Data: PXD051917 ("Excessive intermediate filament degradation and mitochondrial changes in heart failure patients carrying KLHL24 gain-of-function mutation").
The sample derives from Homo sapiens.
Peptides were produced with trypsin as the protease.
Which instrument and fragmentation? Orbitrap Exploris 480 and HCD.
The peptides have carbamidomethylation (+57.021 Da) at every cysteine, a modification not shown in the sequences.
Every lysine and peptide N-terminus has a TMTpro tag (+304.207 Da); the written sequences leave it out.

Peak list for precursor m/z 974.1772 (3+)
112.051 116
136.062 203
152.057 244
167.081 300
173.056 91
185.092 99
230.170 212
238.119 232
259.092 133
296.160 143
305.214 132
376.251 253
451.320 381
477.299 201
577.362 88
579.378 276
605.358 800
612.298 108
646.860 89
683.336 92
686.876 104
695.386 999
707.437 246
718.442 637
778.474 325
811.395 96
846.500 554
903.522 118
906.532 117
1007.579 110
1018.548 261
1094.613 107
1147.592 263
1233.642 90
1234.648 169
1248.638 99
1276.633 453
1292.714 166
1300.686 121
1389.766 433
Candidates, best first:
1. ATQLQGDEEPSAPPTSTQAQQK 0.99
Mods: only the fixed ones; Calculated mass: 2919.5071 Da; Precursor mass error: +0.9 ppm; Explained intensity: 84%; Bonds covered: 18 of 21; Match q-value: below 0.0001; Protein: Pre-mRNA-splicing factor ATP-dependent RNA helicase DHX16 (DHX16, O60231); Position in protein: 368-389
Peak annotations: 167.08 internal PS-H2O; 173.06 internal GD; 185.09 internal PS; 259.09 internal EE; 296.16 internal PPT; 305.21 intact tag; 376.25 b1; 451.32 y1; 477.30 b2; 577.36 a3; 579.38 y2; 605.36 b3; 612.30 internal PPTSTQ; 646.86 y9²⁺; 686.88 y10-NH3²⁺; 695.39 y10²⁺; 707.44 y3; 718.44 b4; 778.47 y4; 846.50 b5; 903.52 b6; 906.53 y5; 1007.58 y6; 1018.55 b7; 1094.61 y7; 1147.59 b8; 1248.64 a9; 1276.63 b9; 1292.71 y9; 1389.77 y10